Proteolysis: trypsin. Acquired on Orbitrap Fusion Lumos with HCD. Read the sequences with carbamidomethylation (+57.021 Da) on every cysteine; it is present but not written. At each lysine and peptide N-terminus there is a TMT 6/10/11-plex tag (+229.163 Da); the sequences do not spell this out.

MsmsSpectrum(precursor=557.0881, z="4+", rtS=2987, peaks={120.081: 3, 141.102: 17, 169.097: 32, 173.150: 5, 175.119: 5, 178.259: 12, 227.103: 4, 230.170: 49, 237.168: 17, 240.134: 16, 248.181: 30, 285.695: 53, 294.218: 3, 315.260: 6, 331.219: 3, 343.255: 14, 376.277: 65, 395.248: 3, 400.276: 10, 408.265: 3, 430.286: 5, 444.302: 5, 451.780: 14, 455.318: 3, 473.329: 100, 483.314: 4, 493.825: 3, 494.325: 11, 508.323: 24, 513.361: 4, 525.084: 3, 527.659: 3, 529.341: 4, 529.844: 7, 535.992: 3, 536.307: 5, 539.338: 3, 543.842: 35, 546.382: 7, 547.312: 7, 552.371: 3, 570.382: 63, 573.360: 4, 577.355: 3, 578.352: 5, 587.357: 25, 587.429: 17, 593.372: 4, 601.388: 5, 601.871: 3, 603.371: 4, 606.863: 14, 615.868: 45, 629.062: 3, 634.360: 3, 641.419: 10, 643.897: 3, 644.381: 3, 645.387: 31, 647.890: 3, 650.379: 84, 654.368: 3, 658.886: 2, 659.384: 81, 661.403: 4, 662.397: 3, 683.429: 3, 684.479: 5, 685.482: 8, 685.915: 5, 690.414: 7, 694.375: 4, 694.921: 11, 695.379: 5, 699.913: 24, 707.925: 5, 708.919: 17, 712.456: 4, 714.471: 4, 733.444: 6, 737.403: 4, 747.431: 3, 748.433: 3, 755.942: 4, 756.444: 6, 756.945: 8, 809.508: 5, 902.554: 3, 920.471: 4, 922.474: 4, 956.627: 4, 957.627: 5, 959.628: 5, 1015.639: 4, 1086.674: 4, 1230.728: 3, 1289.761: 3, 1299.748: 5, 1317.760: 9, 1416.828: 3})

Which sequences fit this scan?
KPMSLASGSVPAAPPK (0.99)

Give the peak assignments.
{"internal PA-CO": 141.102, "internal PA": 169.097, "tag ion": 230.170, "y2++": 237.168, "internal PAA": 240.134, "y3++": 285.695, "b1++": 294.218, "y1+": 376.277, "b3++": 408.265, "b4++": 451.780, "y2-H2O+": 455.318, "y2+": 473.329, "b5++": 508.323, "b6++": 543.842, "y3-H2O+": 552.371, "y3+": 570.382, "b7-H2O++": 578.352, "b7++": 587.357, "b1+": 587.429, "b8-H2O++": 606.863, "b8++": 615.868, "y4+": 641.419, "b9-H2O++": 650.379, "b9++": 659.384, "y12++": 662.397, "b2+": 684.479, "b10-H2O++": 699.913, "b10++": 708.919, "y5+": 712.456, "b11-H2O++": 748.433, "y6+": 809.508, "b4+": 902.554, "b5+": 1015.639, "b6+": 1086.674, "b8+": 1230.728, "a9+": 1289.761, "b9-H2O+": 1299.748, "b9+": 1317.760, "b10+": 1416.828}

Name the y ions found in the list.
y1, y2, y3, y4, y5, y6 and y12.